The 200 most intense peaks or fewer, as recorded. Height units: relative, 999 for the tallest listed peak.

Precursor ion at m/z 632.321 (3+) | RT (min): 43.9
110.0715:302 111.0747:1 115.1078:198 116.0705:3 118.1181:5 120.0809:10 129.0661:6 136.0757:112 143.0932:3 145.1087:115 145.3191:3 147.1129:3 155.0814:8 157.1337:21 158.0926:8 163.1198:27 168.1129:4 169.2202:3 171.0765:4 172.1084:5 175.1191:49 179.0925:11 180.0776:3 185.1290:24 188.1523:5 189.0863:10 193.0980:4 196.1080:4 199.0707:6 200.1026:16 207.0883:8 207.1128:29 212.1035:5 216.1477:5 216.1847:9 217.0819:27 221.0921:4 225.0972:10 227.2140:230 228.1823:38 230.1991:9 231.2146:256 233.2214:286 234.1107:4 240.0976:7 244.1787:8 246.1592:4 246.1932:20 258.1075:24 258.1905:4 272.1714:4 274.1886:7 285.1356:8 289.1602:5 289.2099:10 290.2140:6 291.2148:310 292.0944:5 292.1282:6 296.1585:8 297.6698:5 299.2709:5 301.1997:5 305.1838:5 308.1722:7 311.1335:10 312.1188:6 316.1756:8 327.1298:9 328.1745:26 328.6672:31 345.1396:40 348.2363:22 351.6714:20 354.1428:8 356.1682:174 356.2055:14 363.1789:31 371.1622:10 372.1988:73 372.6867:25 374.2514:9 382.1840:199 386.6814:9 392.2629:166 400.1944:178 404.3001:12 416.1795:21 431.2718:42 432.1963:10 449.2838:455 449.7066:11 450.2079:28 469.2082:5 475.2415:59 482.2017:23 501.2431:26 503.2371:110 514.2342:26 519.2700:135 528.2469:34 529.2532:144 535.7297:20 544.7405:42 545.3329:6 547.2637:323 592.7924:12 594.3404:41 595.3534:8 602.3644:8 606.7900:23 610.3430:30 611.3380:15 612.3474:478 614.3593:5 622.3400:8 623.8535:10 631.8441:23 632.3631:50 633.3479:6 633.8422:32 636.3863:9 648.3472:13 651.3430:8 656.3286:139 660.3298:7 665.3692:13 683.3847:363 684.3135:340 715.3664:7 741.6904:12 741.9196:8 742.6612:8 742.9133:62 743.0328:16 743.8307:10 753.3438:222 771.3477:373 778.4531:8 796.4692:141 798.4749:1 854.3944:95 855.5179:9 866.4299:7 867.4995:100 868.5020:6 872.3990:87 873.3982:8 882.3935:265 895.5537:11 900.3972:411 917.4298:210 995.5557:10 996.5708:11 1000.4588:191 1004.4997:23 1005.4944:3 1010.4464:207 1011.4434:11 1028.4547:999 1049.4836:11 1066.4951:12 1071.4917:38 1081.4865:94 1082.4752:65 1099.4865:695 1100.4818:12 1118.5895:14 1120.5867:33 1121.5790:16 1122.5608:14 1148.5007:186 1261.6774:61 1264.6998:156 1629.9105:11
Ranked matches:
* (+144.10)-N(-17.03)GTFHSEQALAYGTK(+144.10): 70%
Fragment matches: 110.0715 immonium H, 111.0747 immonium H isotope, 115.1078 tag reporter, 120.0809 immonium F, 136.0757 immonium Y, 145.1087 tag ion, 157.1337 int. AL-CO, 172.1084 int. QA-CO, 185.1290 int. AL, 189.0863 int. SE-CO, 193.0980 int. YG-CO, 199.0707 int. SE-H2O, 200.1026 int. QA, 207.0883 int. HS-H2O, 217.0819 int. SE, 221.0921 int. YG, 225.0972 int. HS, 240.0976 int. EQ-H2O, 258.1075 int. EQ, 274.1886 y1-NH3, 285.1356 int. FH, 291.2148 y1, 292.1282 int. AYG, 297.6698 y4-H2O 2+, 327.1298 int. SEQ-H2O, 345.1396 int. SEQ, 354.1428 int. HSE, 372.1988 a3, 374.2514 y2-H2O, 382.1840 b3-H2O, 392.2629 y2, 400.1944 b3, 416.1795 int. SEQA, 431.2718 y3-H2O, 449.2838 y3, 482.2017 int. HSEQ, 519.2700 a4, 529.2532 b4-H2O, 547.2637 b4, 594.3404 y4-H2O, 606.7900 b10 2+, 612.3474 y4, 665.3692 y5-H2O, 683.3847 y5, 753.3438 b6-H2O, 771.3477 b6, 778.4531 y6-H2O, 796.4692 y6, 867.4995 y7, 868.5020 y7 isotope, 872.3990 a7, 873.3982 a7 isotope, 882.3935 b7-H2O, 900.3972 b7, 995.5557 y8, 1000.4588 a8, 1010.4464 b8-H2O, 1011.4434 b8-H2O isotope, 1028.4547 b8, 1071.4917 a9, 1081.4865 b9-H2O, 1082.4752 b9-NH3, 1099.4865 b9, 1100.4818 b9 isotope

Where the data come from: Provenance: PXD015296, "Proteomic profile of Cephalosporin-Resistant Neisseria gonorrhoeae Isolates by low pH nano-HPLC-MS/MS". The sample under study is from Neisseria gonorrhoeae. Experimental condition: material: cells; medium: GC agar; time: 20 h growth; extract: whole-cell lysate, tryptic peptides; itraq channels: reference strain ATCC 49226 (114) and three cephalosporin-resistant clinical isolates (115, 116, 117). The peptides come from proteins digested with trypsin. These spectra were measured on Q Exactive.